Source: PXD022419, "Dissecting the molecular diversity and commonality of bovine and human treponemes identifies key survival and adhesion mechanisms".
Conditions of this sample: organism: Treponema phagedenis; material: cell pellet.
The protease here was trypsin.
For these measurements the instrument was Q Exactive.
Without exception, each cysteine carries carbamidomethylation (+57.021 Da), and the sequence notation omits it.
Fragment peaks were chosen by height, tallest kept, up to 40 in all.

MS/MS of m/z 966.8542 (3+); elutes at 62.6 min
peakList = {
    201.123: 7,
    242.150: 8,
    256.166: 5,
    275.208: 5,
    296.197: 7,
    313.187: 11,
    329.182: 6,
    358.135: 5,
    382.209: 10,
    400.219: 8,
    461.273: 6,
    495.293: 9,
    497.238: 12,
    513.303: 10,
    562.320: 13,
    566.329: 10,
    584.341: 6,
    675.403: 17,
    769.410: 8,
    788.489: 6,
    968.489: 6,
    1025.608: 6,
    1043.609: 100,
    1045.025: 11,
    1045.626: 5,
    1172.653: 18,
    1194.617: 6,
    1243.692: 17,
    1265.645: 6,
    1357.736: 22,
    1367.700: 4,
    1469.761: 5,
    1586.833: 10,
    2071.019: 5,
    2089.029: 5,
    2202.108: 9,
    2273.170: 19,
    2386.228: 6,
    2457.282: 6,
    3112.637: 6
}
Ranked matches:
1. LSIQALAIATSENTQNAEPGTILTADKK | high, 99%
PTMs: none; Elemental formula: C124H212N34O45; Intensity explained: 80%; Source protein: Methionyl-tRNA formyltransferase (fmt, A0AAE6IT65); Position in protein: 249-276; Observed mass: 2897.541 Da
Assignments: 275.208 [y2] | 461.273 [y4] | 562.320 [y5] | 675.403 [y6] | 788.489 [y7] | 1043.609 [y10] | 1172.653 [y11] | 1243.692 [y12] | 1357.736 [y13] | 1586.833 [y15] | 2089.029 [y20] | 1045.025 [y20(2+)] | 2202.108 [y21] | 2273.170 [y22] | 2386.228 [y23] | 2457.282 [y24] | 201.123 [b2] | 513.303 [b5] | 1025.608 [y10-18] | 2071.019 [y20-18] | 296.197 [b3-18] | 495.293 [b5-18] | 242.150 [IQ internal] | 256.166 [ALA internal] | 313.187 [IQA internal] | 329.182 [SIQ internal] | 400.219 [SIQA internal]